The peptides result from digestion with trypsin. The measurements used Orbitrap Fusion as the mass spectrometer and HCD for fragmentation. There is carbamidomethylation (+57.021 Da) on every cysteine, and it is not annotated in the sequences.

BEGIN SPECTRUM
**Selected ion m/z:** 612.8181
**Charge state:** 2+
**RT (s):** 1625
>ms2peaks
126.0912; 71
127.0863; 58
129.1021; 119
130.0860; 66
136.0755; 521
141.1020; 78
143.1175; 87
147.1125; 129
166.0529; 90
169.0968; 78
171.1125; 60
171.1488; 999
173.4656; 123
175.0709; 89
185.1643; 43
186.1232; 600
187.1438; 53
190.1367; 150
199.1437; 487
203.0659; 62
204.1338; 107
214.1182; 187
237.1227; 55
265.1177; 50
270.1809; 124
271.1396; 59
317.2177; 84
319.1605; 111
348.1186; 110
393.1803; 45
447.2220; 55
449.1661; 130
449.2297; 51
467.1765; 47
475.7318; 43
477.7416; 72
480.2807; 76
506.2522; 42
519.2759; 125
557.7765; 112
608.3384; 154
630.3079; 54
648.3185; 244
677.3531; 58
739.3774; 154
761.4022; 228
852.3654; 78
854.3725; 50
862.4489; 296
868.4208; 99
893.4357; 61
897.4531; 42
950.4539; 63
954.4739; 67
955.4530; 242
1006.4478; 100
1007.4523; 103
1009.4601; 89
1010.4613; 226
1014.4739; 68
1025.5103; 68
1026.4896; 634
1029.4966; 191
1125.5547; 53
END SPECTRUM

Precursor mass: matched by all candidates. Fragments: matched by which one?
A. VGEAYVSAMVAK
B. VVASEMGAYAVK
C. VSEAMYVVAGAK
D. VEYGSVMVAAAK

Option B. Totals of matched b and y ions: 3 for A, 11 for B, 3 for C and 2 for D.

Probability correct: 0.99
Peak labels: 129.1021 = y1-18, 130.0860 = y1-17, 136.0755 = imm Y, 143.1175 = int(VA-28), 147.1125 = y1, 171.1125 = int(VA), 171.1488 = a2, 199.1437 = b2, 270.1809 = b3, 317.2177 = y3, 348.1186 = int(SEM), 480.2807 = y4, 608.3384 = y6, 739.3774 = y7, 868.4208 = y8, 955.4530 = y9, 1009.4601 = y10-17, 1026.4896 = y10, 1125.5547 = y11